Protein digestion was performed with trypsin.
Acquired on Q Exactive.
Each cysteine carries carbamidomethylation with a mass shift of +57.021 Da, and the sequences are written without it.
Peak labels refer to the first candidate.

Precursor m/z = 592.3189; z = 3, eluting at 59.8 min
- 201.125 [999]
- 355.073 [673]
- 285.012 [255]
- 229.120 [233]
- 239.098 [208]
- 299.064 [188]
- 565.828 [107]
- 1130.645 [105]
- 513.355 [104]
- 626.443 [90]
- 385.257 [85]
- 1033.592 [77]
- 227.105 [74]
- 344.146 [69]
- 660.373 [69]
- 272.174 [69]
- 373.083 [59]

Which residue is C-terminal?
R = arginine.

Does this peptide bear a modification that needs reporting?
Negative.

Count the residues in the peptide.
Its length is 15 residues.

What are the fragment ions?
272.174 = y2, 385.257 = y3, 513.355 = y4, 626.443 = y5, 1033.592 = y8, 1130.645 = y9, 565.828 = y9++, 229.120 = b2, 344.146 = b3, 201.125 = a2, 227.105 = internal PE

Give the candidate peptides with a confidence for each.
DIDITSPEFMIKIPR [near certain]

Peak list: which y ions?
y2, y3, y4, y5, y8 and y9.